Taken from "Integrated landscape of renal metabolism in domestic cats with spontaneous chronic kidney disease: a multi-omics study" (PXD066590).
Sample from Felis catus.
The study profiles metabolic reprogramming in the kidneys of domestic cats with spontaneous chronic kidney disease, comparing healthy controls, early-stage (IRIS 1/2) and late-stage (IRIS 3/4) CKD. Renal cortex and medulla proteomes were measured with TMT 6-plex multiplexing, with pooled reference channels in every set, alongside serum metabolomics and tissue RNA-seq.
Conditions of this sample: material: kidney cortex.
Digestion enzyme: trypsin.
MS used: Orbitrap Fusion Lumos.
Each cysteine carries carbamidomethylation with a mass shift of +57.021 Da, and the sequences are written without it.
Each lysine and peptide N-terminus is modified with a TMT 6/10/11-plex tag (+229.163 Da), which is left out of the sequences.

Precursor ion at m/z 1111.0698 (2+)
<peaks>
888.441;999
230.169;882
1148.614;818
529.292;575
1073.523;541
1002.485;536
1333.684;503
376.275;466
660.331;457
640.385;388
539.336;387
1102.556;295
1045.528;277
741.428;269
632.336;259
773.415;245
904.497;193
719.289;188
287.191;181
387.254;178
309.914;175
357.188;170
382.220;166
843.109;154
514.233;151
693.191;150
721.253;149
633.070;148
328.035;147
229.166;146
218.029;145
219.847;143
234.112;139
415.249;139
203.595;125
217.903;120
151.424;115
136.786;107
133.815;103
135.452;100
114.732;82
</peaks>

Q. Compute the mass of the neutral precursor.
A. Computed: 2220.125 Da. Method: (m/z − 1.00728) × 2.

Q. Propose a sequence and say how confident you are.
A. {"GQNMLDGGAPFYTTYK": "confident, 99%"}

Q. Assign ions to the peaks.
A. 230.169 [tag ion]; 287.191 [b1]; 376.275 [y1]; 387.254 [a2]; 415.249 [b2]; 529.292 [b3]; 539.336 [y2]; 632.336 [a4]; 640.385 [y3]; 660.331 [b4]; 741.428 [y4]; 773.415 [b5]; 888.441 [b6]; 904.497 [y5]; 1002.485 [b8]; 1045.528 [a9]; 1073.523 [b9]; 1102.556 [parent-NH3++]; 1148.614 [y7]; 1333.684 [y10]

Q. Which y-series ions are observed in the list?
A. y1, y2, y3, y4, y5, y7 and y10.

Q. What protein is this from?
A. Alpha-methylacyl-CoA racemase (SLC45A2, A0ABI7Y157), residues 209 to 224.